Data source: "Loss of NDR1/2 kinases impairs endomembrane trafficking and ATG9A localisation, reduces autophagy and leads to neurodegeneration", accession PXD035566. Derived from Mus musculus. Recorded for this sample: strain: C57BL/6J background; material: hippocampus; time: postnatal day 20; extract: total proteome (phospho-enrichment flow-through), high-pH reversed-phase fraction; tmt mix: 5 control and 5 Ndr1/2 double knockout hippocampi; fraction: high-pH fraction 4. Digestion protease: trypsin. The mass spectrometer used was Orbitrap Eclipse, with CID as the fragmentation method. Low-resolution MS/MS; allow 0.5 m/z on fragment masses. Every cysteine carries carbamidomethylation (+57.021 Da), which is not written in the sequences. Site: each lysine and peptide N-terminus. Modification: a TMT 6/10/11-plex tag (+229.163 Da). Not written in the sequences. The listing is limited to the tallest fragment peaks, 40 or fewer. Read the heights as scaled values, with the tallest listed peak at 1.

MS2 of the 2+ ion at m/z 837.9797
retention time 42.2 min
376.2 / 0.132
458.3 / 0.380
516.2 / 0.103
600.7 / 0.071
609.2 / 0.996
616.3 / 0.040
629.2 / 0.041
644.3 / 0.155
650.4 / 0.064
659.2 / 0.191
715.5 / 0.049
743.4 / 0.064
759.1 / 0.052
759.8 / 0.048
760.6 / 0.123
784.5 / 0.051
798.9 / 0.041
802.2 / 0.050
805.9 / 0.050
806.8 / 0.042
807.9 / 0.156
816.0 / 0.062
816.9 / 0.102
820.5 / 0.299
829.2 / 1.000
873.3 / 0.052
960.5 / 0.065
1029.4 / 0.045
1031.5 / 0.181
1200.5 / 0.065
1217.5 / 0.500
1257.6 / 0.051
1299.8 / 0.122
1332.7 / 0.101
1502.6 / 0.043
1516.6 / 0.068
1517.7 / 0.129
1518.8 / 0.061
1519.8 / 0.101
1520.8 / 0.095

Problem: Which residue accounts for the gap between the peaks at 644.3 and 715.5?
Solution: Taking the difference yields 71.2, in agreement with alanine (A), residue mass 71.0.

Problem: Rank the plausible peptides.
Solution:
1) LDGEASINNRK	99%

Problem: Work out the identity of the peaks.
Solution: y1 (376.2) | b2 (458.3) | y7^2 (516.2) | y9^2 (609.2) | a4 (616.3) | y3-17 (629.2) | b4 (644.3) | b10^2 (650.4) | b5 (715.5) | y4-17 (743.4) | y4 (760.6) | b6-18 (784.5) | b6 (802.2) | precursor-18^2 (829.2) | y6 (960.5) | b8 (1029.4) | y7 (1031.5) | y9-17 (1200.5) | y9 (1217.5) | b10 (1299.8) | y10 (1332.7)

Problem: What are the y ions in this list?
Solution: y1, y4, y6, y7, y9 and y10.

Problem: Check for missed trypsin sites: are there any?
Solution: 1, namely after R10.